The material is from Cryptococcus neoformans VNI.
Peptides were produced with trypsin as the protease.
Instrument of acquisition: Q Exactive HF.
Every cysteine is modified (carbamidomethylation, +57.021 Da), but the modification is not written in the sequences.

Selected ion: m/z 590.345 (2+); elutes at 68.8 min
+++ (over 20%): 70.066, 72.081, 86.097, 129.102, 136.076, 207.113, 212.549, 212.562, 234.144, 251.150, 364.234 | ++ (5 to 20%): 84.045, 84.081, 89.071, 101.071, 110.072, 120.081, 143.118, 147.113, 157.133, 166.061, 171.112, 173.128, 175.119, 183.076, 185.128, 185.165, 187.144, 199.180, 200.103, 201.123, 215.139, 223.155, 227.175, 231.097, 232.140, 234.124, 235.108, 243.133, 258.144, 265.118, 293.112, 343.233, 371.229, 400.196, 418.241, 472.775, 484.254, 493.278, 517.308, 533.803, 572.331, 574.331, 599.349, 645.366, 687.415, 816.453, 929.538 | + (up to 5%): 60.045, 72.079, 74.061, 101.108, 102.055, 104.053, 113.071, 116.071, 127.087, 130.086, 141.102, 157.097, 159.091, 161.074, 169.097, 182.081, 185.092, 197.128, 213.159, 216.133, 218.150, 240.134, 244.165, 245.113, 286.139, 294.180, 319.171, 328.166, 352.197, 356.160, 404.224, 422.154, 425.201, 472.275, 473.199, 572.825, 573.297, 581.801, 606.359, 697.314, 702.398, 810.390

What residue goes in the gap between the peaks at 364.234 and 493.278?
A residue mass of 129.043, that of glutamate (E), matches the observed gap of 129.044.

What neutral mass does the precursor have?
Take the m/z, subtract 1.00728, multiply what remains by 2, and you get 1178.675 Da.

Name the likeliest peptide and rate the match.
LHLELGVVSGR
ID confidence: confident, 99%

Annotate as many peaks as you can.
imm. S = 60.045, imm. V = 72.081, imm. E-H2O = 84.045, imm. L/I = 86.097, imm. E = 102.055, imm. H = 110.072, y1 = 175.119, a2 = 223.155, y2 = 232.140, b2 = 251.150, y3 = 319.171, b3 = 364.234, y4 = 418.241, b4 = 493.278, y5 = 517.308, y10(2+) = 533.803, y6 = 574.331, b5 = 606.359, b6-H2O = 645.366, y7 = 687.415, y8 = 816.453, y9 = 929.538

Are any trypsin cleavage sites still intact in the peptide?
Count: 0.

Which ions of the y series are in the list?
y1, y2, y3, y4, y5, y6, y7, y8, y9 and y10.